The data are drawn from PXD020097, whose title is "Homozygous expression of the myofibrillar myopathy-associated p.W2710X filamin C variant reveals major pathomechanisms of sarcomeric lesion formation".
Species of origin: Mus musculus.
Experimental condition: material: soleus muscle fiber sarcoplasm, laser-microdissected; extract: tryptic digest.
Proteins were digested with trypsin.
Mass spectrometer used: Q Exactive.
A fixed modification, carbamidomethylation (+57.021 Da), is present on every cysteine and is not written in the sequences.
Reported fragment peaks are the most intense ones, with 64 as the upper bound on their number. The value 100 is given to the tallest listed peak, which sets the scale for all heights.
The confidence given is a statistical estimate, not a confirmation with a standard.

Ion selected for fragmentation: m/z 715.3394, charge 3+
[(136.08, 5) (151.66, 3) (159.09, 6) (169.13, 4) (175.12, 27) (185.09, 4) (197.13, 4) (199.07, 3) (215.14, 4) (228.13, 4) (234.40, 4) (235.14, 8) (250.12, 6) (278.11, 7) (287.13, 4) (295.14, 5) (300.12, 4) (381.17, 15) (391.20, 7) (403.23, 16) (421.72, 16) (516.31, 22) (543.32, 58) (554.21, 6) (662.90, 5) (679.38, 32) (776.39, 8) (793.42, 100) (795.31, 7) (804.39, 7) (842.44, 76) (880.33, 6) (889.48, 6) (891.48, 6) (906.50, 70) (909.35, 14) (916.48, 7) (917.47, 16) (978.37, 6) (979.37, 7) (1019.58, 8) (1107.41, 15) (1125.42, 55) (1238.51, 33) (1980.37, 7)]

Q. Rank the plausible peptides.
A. {"WGHPDSDGGSEIINYIVER": "99%"}

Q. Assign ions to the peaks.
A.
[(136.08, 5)[imm(Y)] (151.66, 3)[unassigned] (159.09, 6)[imm(W)] (169.13, 4)[unassigned] (175.12, 27)[y1] (185.09, 4)[unassigned] (197.13, 4)[unassigned] (199.07, 3)[unassigned] (215.14, 4)[unassigned] (228.13, 4)[IN internal] (234.40, 4)[unassigned] (235.14, 8)[unassigned] (250.12, 6)[NY-CO internal] (278.11, 7)[NY internal] (287.13, 4)[y2-NH3] (295.14, 5)[unassigned] (300.12, 4)[PDS internal] (381.17, 15)[b3] (391.20, 7)[INY internal] (403.23, 16)[y3] (421.72, 16)[unassigned] (516.31, 22)[y4] (543.32, 58)[unassigned] (554.21, 6)[b11-H2O²⁺] (662.90, 5)[unassigned] (679.38, 32)[y5] (776.39, 8)[y14²⁺] (793.42, 100)[y6] (795.31, 7)[b7] (804.39, 7)[unassigned] (842.44, 76)[unassigned] (880.33, 6)[unassigned] (889.48, 6)[y7-NH3] (891.48, 6)[unassigned] (906.50, 70)[y7] (909.35, 14)[b9] (916.48, 7)[unassigned] (917.47, 16)[unassigned] (978.37, 6)[b10-H2O] (979.37, 7)[b10-H2O M+1] (1019.58, 8)[y8] (1107.41, 15)[b11-H2O] (1125.42, 55)[b11] (1238.51, 33)[b12] (1980.37, 7)[unassigned]]

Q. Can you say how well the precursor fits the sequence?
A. Calculated m/z: 715.3396; error: -0.3 ppm.

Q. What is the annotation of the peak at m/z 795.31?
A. m/z 795.31 is assigned as b7, that is, the first 7 residues (WGHPDSD), charge 1+.

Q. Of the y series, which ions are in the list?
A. y1, y3, y4, y5, y6, y7, y8 and y14.